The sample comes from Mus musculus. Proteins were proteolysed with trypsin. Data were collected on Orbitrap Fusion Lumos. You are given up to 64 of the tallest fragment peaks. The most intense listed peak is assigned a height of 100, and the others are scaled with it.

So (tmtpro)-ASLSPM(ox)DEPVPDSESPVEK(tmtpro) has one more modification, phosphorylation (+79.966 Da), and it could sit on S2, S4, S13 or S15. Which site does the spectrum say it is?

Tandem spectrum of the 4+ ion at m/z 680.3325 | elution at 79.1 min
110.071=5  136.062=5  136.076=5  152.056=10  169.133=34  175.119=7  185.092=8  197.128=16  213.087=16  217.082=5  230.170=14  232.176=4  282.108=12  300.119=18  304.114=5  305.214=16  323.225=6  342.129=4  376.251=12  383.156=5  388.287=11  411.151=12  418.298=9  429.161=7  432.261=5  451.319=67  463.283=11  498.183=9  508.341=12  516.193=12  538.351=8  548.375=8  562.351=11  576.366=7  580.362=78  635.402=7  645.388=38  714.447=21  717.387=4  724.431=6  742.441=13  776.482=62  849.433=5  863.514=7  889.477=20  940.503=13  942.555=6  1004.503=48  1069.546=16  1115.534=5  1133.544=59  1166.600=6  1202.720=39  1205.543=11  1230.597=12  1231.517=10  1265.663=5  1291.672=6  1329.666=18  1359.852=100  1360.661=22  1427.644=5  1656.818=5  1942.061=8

So it is S4: (tmtpro)-ASLS(ph)PM(ox)DEPVPDSESPVEK(tmtpro). When tested against b2 at 463.283 and b3 at 576.366, the placement at S4 holds and the placement at S2 does not. Localization to S4 is in line with b8 at 1231.517, y9 at 1291.672 and b10 at 1427.644; localization to S13 is not. Agreement with y5 at 863.514, b8 at 1231.517 and y9 at 1291.672 is found for S4 but not for S15.

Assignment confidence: 99%
Ions assigned:
580.362: y2
451.319: y1
776.482: y4
1133.544: b8-H3PO4
1004.503: b7-H3PO4
645.388: b4-H3PO4
169.133: internal-PV-CO
889.477: b6-H3PO4
1329.666: b10-H3PO4
300.119: internal-PDS
213.087: internal-PD
197.128: internal-PV
305.214: intact tag
742.441: b5-H3PO4
1230.597: b9-H3PO4
516.193: internal-PDSES
376.251: b1
282.108: internal-PDS-H2O
562.351: y2-H2O
463.283: b2
1231.517: b8
548.375: a3
185.092: internal-SP
429.161: internal-PDSE
863.514: y5
576.366: b3
1291.672: y9
1427.644: b10
217.082: internal-SE
432.261: y5++
304.114: internal-SES
342.129: internal-DEP